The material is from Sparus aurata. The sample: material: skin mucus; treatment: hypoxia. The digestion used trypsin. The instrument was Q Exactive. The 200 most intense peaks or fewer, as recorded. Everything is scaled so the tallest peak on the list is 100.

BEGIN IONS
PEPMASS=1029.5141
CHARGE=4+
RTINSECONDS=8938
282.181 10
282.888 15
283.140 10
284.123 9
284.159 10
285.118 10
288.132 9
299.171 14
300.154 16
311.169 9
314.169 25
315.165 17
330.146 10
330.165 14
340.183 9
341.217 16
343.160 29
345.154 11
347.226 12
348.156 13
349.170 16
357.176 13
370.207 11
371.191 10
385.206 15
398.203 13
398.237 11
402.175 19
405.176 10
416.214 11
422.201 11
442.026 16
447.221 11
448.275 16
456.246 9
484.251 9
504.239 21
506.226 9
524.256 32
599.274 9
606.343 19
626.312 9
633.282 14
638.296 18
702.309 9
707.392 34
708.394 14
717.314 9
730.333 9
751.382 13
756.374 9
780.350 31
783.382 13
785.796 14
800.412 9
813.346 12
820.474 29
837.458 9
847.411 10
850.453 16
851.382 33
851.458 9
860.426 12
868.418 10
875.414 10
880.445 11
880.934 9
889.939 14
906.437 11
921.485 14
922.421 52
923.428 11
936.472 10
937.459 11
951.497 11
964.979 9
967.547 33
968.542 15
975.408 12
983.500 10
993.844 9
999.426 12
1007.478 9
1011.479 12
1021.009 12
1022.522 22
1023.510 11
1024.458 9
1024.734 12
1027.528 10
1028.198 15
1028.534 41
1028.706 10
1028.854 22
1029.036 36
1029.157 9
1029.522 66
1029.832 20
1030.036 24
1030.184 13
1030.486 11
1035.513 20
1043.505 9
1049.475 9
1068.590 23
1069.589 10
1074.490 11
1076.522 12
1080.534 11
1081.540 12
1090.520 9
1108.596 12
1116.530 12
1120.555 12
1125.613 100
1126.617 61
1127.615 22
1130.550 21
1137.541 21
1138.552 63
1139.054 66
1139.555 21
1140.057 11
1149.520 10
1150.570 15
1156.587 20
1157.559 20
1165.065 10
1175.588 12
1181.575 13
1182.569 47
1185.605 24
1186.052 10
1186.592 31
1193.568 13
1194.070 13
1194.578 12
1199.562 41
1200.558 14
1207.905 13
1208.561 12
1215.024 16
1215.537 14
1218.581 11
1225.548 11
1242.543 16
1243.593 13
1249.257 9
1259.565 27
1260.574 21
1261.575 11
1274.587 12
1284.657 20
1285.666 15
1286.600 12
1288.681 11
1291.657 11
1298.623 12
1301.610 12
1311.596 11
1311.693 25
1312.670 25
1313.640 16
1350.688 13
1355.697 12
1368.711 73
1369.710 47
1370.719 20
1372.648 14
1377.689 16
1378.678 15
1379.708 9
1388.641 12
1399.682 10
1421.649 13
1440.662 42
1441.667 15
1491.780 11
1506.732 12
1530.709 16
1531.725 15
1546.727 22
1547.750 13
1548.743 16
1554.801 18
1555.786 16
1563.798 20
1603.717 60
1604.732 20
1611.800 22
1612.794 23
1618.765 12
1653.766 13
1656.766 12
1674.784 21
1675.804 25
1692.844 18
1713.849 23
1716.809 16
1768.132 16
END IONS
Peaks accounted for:
284.159 y7 3+
314.169 b3
385.206 b4
524.256 y4
638.296 y5
751.382 y6
847.411 a8
850.453 y7
851.458 y7 isotope
875.414 b8
921.485 y8
936.472 y17 2+
964.979 y18 2+
1022.522 y9
1043.505 b10
1138.552 y21 2+
1139.054 y21 2+ isotope
1139.555 y21 2+ 2nd isotope
1140.057 y21 2+ 3rd isotope
1156.587 b11
1185.605 y10
1193.568 y22-H2O 2+
1194.070 y22-H2O 2+ isotope
1194.578 y22-H2O 2+ 2nd isotope
1243.593 y23-NH3 2+
1284.657 y11
1285.666 y11 isotope
1355.697 y12
1399.682 b13
1611.800 y30-H2O 2+
Hits: {"ALEAFDLDPALWGVNVQPYSGSPANFAVYTAVLNPHDR": "90%"}
Precursor error: +1.2 ppm | Matched intensity: 16% | Cleavages seen: 18 of 37 | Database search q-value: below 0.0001 | Organism: Sparus aurata | Neutral mass: 4114.027 Da | Residues the ladder does not order: A1-E3, F5-D8, P9-A10, W12-G13, V14-Q17, P18-S20, S22-F26, P35-R38